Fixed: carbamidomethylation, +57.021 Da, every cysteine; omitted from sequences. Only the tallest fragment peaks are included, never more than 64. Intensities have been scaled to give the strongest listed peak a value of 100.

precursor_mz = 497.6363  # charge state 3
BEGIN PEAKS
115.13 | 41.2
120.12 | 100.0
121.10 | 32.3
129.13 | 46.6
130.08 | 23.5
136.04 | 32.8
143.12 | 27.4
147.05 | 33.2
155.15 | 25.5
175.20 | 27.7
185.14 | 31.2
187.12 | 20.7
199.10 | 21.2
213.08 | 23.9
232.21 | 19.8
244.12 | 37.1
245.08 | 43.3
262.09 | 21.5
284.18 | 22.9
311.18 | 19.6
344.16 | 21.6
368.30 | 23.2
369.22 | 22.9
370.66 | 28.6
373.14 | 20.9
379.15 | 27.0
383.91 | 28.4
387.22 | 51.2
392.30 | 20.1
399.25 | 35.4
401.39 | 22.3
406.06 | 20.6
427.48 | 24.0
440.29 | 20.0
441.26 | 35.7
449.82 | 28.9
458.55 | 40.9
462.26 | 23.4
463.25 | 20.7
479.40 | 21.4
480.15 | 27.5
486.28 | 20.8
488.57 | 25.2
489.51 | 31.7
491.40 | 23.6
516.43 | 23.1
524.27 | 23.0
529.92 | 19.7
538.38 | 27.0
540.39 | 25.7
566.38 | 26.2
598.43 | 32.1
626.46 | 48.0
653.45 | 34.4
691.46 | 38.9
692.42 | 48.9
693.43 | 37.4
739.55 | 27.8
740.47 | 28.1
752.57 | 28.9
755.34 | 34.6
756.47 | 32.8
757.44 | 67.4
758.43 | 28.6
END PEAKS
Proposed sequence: KGIIDVLVSQYKK
Reliability: 0.95
Mods: none
Formula: C69H119N17O19
Error: +0.2 ppm
Matched intensity: 17%
Source protein: Uncharacterized protein (TGME49_243930, S8F712)
Protein positions: 206-218
Measured neutral mass: 1489.887 Da
Stretches of unproven order: K1-I4, D5-V6, Q10-K12
Peak identities:
BEGIN PEAKS
115.13 | 41.2 n/a
120.12 | 100.0 n/a
121.10 | 32.3 n/a
129.13 | 46.6 y1-H2O
130.08 | 23.5 n/a
136.04 | 32.8 Y immonium
143.12 | 27.4 n/a
147.05 | 33.2 y1
155.15 | 25.5 n/a
175.20 | 27.7 n/a
185.14 | 31.2 n/a
187.12 | 20.7 n/a
199.10 | 21.2 n/a
213.08 | 23.9 n/a
232.21 | 19.8 n/a
244.12 | 37.1 n/a
245.08 | 43.3 n/a
262.09 | 21.5 n/a
284.18 | 22.9 n/a
311.18 | 19.6 n/a
344.16 | 21.6 n/a
368.30 | 23.2 n/a
369.22 | 22.9 n/a
370.66 | 28.6 b7++
373.14 | 20.9 n/a
379.15 | 27.0 n/a
383.91 | 28.4 n/a
387.22 | 51.2 n/a
392.30 | 20.1 n/a
399.25 | 35.4 n/a
401.39 | 22.3 n/a
406.06 | 20.6 n/a
427.48 | 24.0 n/a
440.29 | 20.0 n/a
441.26 | 35.7 n/a
449.82 | 28.9 n/a
458.55 | 40.9 n/a
462.26 | 23.4 n/a
463.25 | 20.7 n/a
479.40 | 21.4 n/a
480.15 | 27.5 n/a
486.28 | 20.8 n/a
488.57 | 25.2 n/a
489.51 | 31.7 n/a
491.40 | 23.6 n/a
516.43 | 23.1 n/a
524.27 | 23.0 n/a
529.92 | 19.7 n/a
538.38 | 27.0 n/a
540.39 | 25.7 y9++
566.38 | 26.2 y4
598.43 | 32.1 n/a
626.46 | 48.0 b6
653.45 | 34.4 y5
691.46 | 38.9 n/a
692.42 | 48.9 n/a
693.43 | 37.4 n/a
739.55 | 27.8 b7
740.47 | 28.1 n/a
752.57 | 28.9 y6
755.34 | 34.6 n/a
756.47 | 32.8 n/a
757.44 | 67.4 n/a
758.43 | 28.6 n/a
END PEAKS

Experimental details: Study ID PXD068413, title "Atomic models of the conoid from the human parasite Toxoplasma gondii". The sample comes from Toxoplasma gondii. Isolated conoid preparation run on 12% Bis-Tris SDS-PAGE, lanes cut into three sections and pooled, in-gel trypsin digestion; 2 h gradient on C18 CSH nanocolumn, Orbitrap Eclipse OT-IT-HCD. Protease: trypsin. The experiment used Orbitrap Eclipse as its mass spectrometer. Fragment tolerance: 0.5 m/z.